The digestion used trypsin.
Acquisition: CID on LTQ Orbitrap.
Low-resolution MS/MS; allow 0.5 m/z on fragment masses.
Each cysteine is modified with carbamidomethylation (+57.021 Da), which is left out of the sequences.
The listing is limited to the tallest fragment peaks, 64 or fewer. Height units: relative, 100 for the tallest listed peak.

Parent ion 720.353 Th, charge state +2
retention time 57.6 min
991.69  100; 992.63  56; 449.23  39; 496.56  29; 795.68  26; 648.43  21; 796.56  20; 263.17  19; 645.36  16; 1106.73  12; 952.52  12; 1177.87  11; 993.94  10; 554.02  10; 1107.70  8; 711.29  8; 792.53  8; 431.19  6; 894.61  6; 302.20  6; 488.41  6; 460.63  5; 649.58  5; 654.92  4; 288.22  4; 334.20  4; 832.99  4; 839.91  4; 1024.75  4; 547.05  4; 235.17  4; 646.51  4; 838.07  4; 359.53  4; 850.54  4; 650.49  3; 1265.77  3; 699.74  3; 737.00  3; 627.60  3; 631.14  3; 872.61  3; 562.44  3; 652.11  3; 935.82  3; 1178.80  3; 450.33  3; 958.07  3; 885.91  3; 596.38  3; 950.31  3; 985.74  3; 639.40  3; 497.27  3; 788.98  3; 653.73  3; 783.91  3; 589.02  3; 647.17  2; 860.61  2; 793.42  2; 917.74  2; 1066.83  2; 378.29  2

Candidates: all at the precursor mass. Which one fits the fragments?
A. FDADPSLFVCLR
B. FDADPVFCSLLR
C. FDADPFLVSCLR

B, peptide FDADPVFCSLLR. Matching b and y ions: 15 for A, 18 for B and 14 for C.

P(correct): 99%
Ion assignments: y2 288.22, y4 488.41, y5 648.43, y6 795.68, y7 894.61, y8 991.69, y8(2+) 496.56, y9 1106.73, y9(2+) 554.02, y10 1177.87, b2 263.17, b3 334.20, b4 449.23, b6 645.36, b7 792.53, b8 952.52, b11 1265.77, b4-H2O 431.19, a2 235.17, prec-H2O(2+) 711.29, b4 iso1 450.33, b6 iso1 646.51, y5 iso1 649.58, b7 iso1 793.42, y8 iso1 992.63, y9 iso1 1107.70, y10 iso1 1178.80